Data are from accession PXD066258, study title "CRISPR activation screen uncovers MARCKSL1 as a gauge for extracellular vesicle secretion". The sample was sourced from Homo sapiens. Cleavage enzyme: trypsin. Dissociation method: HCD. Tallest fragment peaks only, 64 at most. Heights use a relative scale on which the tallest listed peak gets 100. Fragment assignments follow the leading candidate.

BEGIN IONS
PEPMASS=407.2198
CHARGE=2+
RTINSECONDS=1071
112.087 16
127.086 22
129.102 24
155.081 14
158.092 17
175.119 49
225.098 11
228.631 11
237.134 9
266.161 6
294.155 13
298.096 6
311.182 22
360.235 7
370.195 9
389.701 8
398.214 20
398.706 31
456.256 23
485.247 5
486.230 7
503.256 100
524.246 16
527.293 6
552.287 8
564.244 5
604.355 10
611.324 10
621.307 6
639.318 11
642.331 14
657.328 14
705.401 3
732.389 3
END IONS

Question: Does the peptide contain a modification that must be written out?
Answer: No, none to report.

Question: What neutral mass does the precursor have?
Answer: Computed: 812.425 Da. Method: (m/z − 1.00728) × 2.

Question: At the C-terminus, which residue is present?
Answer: It is arginine (R).

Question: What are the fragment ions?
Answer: 112.087: imm(R-NH3) | 127.086: internal PG-CO | 155.081: internal PG | 158.092: y1-NH3 | 175.119: y1 | 237.134: b2-NH3 | 294.155: b3-NH3 | 311.182: b3 | 398.214: b4 | 398.706: precursor-NH3++ | 485.247: y5-H2O | 486.230: y5-NH3 | 503.256: y5 | 552.287: b6 | 611.324: a7 | 621.307: b7-H2O | 639.318: b7 | 657.328: y7

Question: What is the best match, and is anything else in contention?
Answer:
  RPGSPGSR | high
  RSNPPSR | very low
More than one peptide fits the precursor and some of the fragments.

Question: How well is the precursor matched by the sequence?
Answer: The calculated m/z comes out at 407.2199, for an error of -0.3 ppm.

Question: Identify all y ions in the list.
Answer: y1, y5 and y7.